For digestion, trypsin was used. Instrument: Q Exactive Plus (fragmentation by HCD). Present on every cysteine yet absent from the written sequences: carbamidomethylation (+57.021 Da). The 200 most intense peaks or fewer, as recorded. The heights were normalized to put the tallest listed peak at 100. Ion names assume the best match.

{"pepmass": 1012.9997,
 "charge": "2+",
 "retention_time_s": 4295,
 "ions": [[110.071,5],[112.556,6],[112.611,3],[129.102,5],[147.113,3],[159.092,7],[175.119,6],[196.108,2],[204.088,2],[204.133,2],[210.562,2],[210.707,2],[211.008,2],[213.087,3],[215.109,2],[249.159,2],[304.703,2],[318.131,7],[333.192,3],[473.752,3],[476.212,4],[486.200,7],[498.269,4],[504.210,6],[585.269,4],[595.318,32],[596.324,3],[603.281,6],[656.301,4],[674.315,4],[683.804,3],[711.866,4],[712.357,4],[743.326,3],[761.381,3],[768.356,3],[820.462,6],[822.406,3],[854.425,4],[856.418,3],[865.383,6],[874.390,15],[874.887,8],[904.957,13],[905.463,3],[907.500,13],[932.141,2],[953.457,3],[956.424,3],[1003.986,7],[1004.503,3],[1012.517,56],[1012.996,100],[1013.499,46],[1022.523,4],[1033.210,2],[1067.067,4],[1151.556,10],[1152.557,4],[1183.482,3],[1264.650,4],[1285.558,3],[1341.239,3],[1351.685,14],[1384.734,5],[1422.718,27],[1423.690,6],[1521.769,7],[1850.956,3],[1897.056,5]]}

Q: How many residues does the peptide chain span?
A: The peptide is 18 residues long.

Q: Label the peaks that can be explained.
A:
159.092  imm(W)
175.119  y1
318.131  b3
476.212  a4
486.200  b4-H2O
498.269  y4
504.210  b4
585.269  b5-H2O
595.318  y5
596.324  y5 iso1
603.281  b5
656.301  b6-H2O
674.315  b6
711.866  y13++
743.326  b7-H2O
820.462  y7
854.425  y15++
856.418  b8-H2O
904.957  y16++
905.463  y16++ iso1
907.500  y8
953.457  y17-H2O++
1003.986  parent-H2O++
1004.503  parent-NH3++
1012.996  parent++
1013.499  parent++ iso1
1022.523  y9
1151.556  y10
1152.557  y10 iso1
1264.650  y11
1351.685  y12
1422.718  y13
1521.769  y14

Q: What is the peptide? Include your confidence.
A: TDTWVASIEDSPKPPPER
ID confidence: 99%

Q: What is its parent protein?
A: 6-phosphogluconolactonase (AXG93_1881s1220, A0A176W5F0), residues 255 to 272.

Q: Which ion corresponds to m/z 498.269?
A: What appears at m/z 498.269 is y4, namely the last 4 residues (PPER), charge 1+.